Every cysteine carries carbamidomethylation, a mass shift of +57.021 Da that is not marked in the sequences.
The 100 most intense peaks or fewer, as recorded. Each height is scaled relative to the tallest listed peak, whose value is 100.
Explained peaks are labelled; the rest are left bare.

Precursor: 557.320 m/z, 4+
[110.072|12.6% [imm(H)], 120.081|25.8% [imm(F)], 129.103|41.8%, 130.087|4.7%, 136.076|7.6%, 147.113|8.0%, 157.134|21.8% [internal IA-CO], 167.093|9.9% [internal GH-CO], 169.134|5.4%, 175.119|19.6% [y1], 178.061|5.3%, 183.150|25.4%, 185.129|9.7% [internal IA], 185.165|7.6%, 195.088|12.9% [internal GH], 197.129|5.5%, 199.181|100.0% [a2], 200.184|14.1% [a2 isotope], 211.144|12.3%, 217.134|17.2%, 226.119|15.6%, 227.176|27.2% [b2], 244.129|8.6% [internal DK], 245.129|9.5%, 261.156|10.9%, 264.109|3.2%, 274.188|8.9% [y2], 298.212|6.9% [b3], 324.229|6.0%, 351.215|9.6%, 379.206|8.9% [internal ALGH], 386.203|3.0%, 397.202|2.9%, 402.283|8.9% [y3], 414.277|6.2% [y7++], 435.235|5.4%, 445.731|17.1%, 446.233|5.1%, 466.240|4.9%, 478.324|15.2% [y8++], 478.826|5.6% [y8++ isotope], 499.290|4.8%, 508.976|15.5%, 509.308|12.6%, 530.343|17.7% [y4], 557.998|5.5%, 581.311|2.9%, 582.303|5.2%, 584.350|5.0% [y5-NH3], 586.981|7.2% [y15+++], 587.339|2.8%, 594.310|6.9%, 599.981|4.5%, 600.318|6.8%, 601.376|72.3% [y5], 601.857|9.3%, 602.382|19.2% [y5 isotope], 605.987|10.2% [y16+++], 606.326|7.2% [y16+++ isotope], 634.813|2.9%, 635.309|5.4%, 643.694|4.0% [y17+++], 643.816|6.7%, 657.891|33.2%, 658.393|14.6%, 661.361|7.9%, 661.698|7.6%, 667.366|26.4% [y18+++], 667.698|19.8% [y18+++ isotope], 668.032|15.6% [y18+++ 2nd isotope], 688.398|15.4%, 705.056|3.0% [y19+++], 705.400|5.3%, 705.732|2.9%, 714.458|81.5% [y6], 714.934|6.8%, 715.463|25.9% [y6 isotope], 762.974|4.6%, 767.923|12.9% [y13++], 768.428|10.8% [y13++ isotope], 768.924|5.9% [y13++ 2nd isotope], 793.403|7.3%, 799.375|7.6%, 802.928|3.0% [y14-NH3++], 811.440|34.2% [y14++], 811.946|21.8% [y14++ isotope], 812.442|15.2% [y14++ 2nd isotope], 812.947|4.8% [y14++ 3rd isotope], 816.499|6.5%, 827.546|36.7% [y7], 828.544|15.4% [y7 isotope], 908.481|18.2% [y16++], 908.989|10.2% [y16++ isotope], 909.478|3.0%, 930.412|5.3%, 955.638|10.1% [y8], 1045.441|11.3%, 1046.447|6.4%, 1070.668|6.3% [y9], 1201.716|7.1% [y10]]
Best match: IIALGHSGFEMDKLIAQKVR - very strong
Modifications: none; Bonds covered: 17 of 19; Measured neutral mass: 2225.251 Da

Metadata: Taxonomy: Homo sapiens. The digestion used trypsin. The spectra were recorded with HCD fragmentation.